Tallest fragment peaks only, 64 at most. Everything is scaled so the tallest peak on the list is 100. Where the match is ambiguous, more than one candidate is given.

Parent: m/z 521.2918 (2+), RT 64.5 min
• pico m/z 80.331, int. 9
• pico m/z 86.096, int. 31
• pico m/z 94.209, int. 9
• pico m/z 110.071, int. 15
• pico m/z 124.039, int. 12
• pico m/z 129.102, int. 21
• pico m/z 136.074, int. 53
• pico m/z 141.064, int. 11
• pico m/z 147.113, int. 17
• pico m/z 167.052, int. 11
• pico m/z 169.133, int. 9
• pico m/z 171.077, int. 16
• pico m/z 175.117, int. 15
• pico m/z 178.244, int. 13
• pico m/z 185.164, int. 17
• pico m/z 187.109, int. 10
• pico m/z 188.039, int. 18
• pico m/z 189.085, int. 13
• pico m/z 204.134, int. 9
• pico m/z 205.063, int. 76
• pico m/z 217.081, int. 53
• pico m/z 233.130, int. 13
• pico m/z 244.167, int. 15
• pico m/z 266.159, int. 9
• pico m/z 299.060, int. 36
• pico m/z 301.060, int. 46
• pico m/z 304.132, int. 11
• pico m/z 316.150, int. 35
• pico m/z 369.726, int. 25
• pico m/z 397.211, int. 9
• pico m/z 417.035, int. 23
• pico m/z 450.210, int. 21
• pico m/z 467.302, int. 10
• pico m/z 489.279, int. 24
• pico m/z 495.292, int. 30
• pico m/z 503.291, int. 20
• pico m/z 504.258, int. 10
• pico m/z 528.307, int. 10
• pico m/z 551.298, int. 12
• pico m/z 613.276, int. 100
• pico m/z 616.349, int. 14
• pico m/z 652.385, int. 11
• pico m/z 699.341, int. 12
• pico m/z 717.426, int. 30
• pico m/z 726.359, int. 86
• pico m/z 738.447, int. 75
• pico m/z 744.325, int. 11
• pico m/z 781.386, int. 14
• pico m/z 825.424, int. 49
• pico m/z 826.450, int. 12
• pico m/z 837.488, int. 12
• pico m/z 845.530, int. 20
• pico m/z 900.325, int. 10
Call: GM(+15.99)VPIANVPK
Chance of being right: 0.99
Formula: C46H80N12O13S | Precursor error: +0.2 ppm | Bond coverage: 6 of 9 | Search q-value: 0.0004 | Cleavage: one end was not made by the enzyme
Annotated peaks: {"imm(L/I)": 86.096, "y1-H2O": 129.102, "b2-CH4SO": 141.064, "y1": 147.113, "b2": 205.063, "y2": 244.167, "b3": 304.132, "y7(2+)": 369.726, "internal-PIANV": 495.292, "y5": 528.307, "b7": 699.341, "y7": 738.447, "b8-NH3": 781.386}

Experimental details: Sample details: organism: Saccharomyces cerevisiae. Proteins were subjected to digestion with trypsin. Peptides were fragmented with HCD.